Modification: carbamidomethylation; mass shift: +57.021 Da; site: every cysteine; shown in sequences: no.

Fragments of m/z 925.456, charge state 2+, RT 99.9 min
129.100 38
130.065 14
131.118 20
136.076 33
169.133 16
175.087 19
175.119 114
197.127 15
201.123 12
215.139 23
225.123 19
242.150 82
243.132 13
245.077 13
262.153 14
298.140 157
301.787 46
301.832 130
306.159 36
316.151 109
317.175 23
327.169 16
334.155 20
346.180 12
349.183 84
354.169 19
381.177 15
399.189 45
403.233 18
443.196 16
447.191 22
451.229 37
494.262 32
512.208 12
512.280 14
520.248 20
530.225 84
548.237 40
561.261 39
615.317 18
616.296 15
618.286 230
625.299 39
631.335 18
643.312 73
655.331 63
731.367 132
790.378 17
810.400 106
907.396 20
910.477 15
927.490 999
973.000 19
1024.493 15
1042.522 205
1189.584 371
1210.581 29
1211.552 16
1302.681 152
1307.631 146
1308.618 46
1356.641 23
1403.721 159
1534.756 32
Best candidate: DSIMTLFDPVLGPDSSR
Est. probability: 99%
Alternative assignments: none found
Modifications: none
Elemental formula: C80H128N20O28S
Source protein: DNA/RNA-binding domain-containing protein (SMACR_01298, A0A8S9A095)
Position in protein: 476-492
Organism: Sordaria macrospora
Residues whose order the peaks leave open: D1-I3, P9-V10, P13-D14
Assigned peaks:
m/z 169.133: internal PV-CO
m/z 175.119: y1
m/z 197.127: internal PV
m/z 201.123: internal SI
m/z 215.139: internal TL
m/z 262.153: y2
m/z 298.140: b3-H2O
m/z 316.151: b3
m/z 346.180: internal IMT
m/z 349.183: y3
m/z 447.191: b4
m/z 530.225: b5-H2O
m/z 548.237: b5
m/z 561.261: y5
m/z 618.286: y6
m/z 643.312: b6-H2O
m/z 731.367: y7
m/z 790.378: b7-H2O
m/z 910.477: y9-NH3
m/z 927.490: y9
m/z 1024.493: y10-H2O
m/z 1042.522: y10
m/z 1189.584: y11
m/z 1302.681: y12
m/z 1403.721: y13
m/z 1534.756: y14

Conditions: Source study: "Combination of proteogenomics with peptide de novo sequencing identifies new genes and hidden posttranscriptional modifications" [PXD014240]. Organism(s): Sordaria macrospora. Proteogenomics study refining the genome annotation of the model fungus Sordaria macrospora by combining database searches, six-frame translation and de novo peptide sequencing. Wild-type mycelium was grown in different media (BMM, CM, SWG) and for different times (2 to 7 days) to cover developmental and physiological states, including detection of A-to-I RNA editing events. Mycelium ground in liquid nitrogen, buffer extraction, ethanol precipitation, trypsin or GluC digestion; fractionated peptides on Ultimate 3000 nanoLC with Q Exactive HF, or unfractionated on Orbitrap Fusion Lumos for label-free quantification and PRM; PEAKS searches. Digest: trypsin.